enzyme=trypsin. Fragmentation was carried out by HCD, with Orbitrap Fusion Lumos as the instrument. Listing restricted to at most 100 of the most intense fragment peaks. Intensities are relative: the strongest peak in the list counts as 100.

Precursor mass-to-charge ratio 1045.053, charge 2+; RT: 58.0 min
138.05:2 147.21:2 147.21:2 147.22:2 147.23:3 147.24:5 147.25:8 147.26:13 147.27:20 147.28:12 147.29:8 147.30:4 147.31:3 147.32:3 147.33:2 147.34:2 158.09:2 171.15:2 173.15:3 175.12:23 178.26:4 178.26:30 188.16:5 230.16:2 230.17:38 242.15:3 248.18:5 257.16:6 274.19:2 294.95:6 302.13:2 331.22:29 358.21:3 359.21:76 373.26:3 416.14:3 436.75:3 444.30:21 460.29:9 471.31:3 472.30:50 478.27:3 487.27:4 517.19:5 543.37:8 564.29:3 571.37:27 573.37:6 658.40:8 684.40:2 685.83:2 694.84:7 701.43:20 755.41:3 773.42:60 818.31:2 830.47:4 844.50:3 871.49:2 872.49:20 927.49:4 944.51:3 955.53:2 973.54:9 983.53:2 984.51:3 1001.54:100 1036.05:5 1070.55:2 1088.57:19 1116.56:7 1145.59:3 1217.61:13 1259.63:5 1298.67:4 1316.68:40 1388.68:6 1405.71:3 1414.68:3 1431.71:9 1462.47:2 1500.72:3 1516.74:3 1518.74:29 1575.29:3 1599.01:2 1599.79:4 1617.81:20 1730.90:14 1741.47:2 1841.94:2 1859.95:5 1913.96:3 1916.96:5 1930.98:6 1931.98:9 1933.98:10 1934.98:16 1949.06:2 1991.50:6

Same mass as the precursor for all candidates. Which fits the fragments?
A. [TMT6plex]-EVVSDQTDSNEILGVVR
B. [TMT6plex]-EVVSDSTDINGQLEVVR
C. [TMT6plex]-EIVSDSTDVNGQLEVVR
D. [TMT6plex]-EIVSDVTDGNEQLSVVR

D
Matching b and y ions: 6 for A, 5 for B, 13 for C and 28 for D.

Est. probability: 0.99
Identified fragments: 175.12 [y_1], 274.19 [y_2], 373.26 [y_3], 460.29 [y_4], 573.37 [y_5], 701.43 [y_6], 830.47 [y_7], 944.51 [y_8], 1001.54 [y_9], 1116.56 [y_10], 1217.61 [y_11], 1316.68 [y_12], 1431.71 [y_13], 1518.74 [y_14], 1617.81 [y_15], 1730.90 [y_16], 359.21 [b_1], 472.30 [b_2], 571.37 [b_3], 658.40 [b_4], 773.42 [b_5], 872.49 [b_6], 973.54 [b_7], 1088.57 [b_8], 1145.59 [b_9], 1259.63 [b_10], 1388.68 [b_11], 1516.74 [b_12], 158.09 [y_1-NH3], 257.16 [y_2-NH3], 684.40 [y_6-NH3], 927.49 [y_8-NH3], 983.53 [y_9-H2O], 984.51 [y_9-NH3], 1298.67 [y_12-H2O], 1414.68 [y_13-NH3], 1500.72 [y_14-H2O], 1599.79 [y_15-H2O], 755.41 [b_5-H2O], 955.53 [b_7-H2O], 1070.55 [b_8-H2O], 331.22 [a_1], 444.30 [a_2], 543.37 [a_3], 844.50 [a_6], 1036.05 [prec-H2O++], 242.15 [int. QL], 302.13 [int. VSD], 416.14 [int. DGNE], 230.17 [tag ion]